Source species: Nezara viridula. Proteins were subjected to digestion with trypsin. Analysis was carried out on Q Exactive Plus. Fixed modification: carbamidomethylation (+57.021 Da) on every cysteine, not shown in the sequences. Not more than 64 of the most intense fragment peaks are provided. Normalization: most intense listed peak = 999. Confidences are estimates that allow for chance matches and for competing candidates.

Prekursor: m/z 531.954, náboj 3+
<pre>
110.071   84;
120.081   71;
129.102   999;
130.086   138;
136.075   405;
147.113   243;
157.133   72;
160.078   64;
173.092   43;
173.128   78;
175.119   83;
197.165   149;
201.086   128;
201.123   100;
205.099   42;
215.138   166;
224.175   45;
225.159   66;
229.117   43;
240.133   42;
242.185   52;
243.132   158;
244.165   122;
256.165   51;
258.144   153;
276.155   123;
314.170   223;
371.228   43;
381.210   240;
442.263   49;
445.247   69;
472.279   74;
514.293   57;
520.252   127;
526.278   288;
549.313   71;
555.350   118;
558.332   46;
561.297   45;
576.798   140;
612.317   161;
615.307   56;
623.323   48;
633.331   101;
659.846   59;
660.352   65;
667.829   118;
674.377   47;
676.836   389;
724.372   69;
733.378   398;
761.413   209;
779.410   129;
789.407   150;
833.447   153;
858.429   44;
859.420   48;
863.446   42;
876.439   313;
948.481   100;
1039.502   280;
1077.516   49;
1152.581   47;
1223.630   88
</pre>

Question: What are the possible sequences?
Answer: KLEALYDSLREEK 0.99

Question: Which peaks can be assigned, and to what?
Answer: 129.102 = y1-H2O, 130.086 = y1-NH3, 136.075 = imm Y, 147.113 = y1, 173.092 = int(EA-CO), 173.128 = int(SL-CO), 201.086 = int(EA), 201.123 = int(SL), 215.138 = int(LE-CO), 224.175 = b2-H2O, 225.159 = b2-NH3, 242.185 = b2, 243.132 = int(LE), 258.144 = y2-H2O, 276.155 = y2, 314.170 = int(LEA), 371.228 = b3, 381.210 = y6++, 442.263 = b4, 520.252 = y8++, 526.278 = precursor-NH3+++, 555.350 = b5, 561.297 = y4, 576.798 = y9++, 612.317 = y10++, 659.846 = b11++, 660.352 = b11++ 13C, 667.829 = y11-H2O++, 674.377 = y5, 676.836 = y11++, 724.372 = b12++, 733.378 = y12++, 761.413 = y6, 833.447 = b7, 858.429 = y7-H2O, 859.420 = y7-NH3, 876.439 = y7, 1039.502 = y8, 1152.581 = y9, 1223.630 = y10

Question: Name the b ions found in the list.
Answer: b2, b3, b4, b5, b7, b11 and b12.

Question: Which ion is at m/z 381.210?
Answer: mz=381.210; ion=y6++; description=the last 6 residues (SLREEK), charge 2+

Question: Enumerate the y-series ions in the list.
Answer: y1, y2, y4, y5, y6, y7, y8, y9, y10, y11 and y12.